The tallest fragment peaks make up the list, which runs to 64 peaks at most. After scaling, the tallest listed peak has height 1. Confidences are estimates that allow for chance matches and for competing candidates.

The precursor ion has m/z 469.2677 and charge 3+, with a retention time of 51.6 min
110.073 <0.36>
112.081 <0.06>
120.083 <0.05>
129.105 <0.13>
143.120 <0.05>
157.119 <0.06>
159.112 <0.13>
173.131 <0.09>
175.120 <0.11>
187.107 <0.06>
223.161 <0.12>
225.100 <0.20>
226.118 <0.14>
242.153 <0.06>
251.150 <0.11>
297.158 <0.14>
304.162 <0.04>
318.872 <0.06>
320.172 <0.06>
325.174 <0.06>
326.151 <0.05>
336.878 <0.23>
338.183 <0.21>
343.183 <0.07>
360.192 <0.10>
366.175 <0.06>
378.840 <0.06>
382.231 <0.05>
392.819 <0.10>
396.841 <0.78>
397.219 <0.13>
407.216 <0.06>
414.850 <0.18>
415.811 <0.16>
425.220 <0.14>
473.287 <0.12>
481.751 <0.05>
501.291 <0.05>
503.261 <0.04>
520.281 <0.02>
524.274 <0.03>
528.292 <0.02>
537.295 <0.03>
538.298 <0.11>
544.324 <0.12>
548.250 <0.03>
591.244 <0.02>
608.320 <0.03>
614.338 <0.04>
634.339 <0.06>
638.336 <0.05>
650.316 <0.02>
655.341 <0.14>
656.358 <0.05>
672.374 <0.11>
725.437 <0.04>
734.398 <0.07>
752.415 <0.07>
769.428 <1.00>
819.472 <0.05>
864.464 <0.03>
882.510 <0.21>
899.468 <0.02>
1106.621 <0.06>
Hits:
1) VSLSHLPQALQGR (99%)
Mods: none
Theoretical neutral mass: 1404.7837 Da
Precursor error: -1.8 ppm
Backbone bonds with an ion: 8 of 12
Protein: UDP-N-acetylmuramoylalanine--D-glutamate ligase (murD, A0AB72VCF0)
Position in protein: 2-14
Order not shown by the fragments: V1-S2, S4-H5, L10-G12
Peaks accounted for: y1 = 175.120, y4 = 473.287, y5 = 544.324, y6 = 672.374, y7 = 769.428, y8 = 882.510, y10 = 1106.621, b2 = 187.107, b5 = 524.274, y6-NH3 = 655.341, y7-NH3 = 752.415, a2 = 159.112, int. PQA = 297.158, int. LSH-H2O = 320.172, int. LSH = 338.183, int. PQALQ = 538.298, immonium H = 110.073

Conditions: The sample was sourced from Corynebacterium glutamicum ATCC 13032. The study examines how the soil bacterium Corynebacterium glutamicum adjusts its proteome to iron limitation during growth in glucose minimal medium. Wild-type cells were grown with regular (36 µM) or low (1 µM) iron in biological triplicates, with technical replicates, and harvested in late exponential phase. They were analysed by shotgun nanoLC-MS/MS and SWATH-MS quantification. Recorded for this sample: strain: ATCC 13032; genotype: wild type; material: cells; medium: glucose minimal medium; time: late exponential phase; treatment: regular iron; dose: 36 µM iron. Digestion protease: trypsin. The mass spectrometer used for acquisition was TripleTOF 6600.